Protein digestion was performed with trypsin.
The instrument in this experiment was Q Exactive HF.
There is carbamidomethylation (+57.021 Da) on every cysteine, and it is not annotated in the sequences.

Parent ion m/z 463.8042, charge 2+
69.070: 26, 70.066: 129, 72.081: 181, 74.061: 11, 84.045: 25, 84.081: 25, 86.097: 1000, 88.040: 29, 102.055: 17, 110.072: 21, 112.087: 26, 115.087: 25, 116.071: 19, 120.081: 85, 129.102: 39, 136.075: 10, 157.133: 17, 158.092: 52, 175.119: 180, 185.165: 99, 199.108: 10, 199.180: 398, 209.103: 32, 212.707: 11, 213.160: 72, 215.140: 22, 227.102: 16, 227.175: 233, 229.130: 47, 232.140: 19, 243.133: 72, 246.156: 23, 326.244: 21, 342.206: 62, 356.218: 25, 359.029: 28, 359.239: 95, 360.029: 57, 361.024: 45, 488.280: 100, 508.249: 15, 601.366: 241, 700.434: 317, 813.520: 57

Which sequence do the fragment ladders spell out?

The precursor sits at m/z 463.8042 with charge 2+, so the neutral mass is 925.594 Da.

The y ladder begins at 19.018 (water plus a proton) and is read from the C-terminus:
y1 175.119: +156.101 = R
y2 246.156: +71.037 = A
y3 359.239: +113.083 = L/I
y4 488.280: +129.041 = E
y5 601.366: +113.086 = L/I
y6 700.434: +99.068 = V
y7 813.520: +113.086 = L/I
Last y -> MH+ (whole peptide): 113.08 = L/I

The b ions, taken from the N-terminus, build up from a proton (1.007):
b2 227.175: +226.168 = possibly L/I + L/I
b3 326.244: +99.069 = V

Match: ILVLELAR, calculated mass 925.596 Da. Caveat: nothing in these steps tells L from I.

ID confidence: confident
Peak assignments:
86.097,immonium L/I
199.180,a2
700.434,y6
601.366,y5
227.175,b2
72.081,immonium V
175.119,y1
488.280,y4
185.165,internal LV-CO
359.239,y3
213.160,internal LV
243.133,internal LE
342.206,y6-NH3²⁺
813.520,y7
158.092,y1-NH3
229.130,y2-NH3
112.087,immonium R-NH3
356.218,internal LEL
84.045,immonium E-H2O
246.156,y2
215.140,internal LE-CO
326.244,b3
102.055,immonium E